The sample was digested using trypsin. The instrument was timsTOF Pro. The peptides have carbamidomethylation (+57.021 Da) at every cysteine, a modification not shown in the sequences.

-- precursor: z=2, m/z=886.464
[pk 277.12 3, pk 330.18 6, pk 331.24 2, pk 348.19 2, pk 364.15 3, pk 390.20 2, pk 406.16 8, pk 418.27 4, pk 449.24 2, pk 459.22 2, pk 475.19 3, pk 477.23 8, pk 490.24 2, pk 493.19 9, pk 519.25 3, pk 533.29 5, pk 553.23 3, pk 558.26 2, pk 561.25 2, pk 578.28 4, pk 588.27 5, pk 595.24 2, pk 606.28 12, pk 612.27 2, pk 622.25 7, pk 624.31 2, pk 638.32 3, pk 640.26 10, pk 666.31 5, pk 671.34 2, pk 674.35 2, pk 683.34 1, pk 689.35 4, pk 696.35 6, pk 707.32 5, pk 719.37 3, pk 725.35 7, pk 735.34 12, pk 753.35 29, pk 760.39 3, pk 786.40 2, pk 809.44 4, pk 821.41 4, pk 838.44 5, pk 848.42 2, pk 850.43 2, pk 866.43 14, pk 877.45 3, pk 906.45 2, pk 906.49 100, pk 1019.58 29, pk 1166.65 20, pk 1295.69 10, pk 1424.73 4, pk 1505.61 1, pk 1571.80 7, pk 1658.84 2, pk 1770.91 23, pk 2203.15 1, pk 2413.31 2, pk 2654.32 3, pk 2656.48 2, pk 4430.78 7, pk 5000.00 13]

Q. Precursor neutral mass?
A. From (m/z − 1.00728) × 2 we get 1770.913 Da.

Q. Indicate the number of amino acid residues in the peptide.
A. The peptide is 15 residues long.

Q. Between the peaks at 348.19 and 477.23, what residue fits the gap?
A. The interval measures 129.04 and matches glutamate (E), residue mass 129.04.

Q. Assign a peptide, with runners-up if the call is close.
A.
1. ISFEEFLPLYDSLAK, 99%

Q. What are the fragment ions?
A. 418.27 y4 | 533.29 y5 | 696.35 y6 | 809.44 y7 | 906.49 y8 | 1019.58 y9 | 1166.65 y10 | 1295.69 y11 | 1424.73 y12 | 1571.80 y13 | 786.40 y13++ | 1658.84 y14 | 348.19 b3 | 477.23 b4 | 606.28 b5 | 753.35 b6 | 866.43 b7 | 821.41 y14-NH3++ | 330.18 b3-H2O | 459.22 b4-H2O | 588.27 b5-H2O | 735.34 b6-H2O | 848.42 b7-H2O | 449.24 a4 | 578.28 a5 | 725.35 a6 | 838.44 a7 | 877.45 prec-H2O++ | 277.12 int(FE) | 364.15 int(SFE) | 390.20 int(EFL) | 406.16 int(FEE) | 493.19 int(SFEE) | 519.25 int(EEFL) | 553.23 int(FEEF) | 689.35 int(PLYDSL)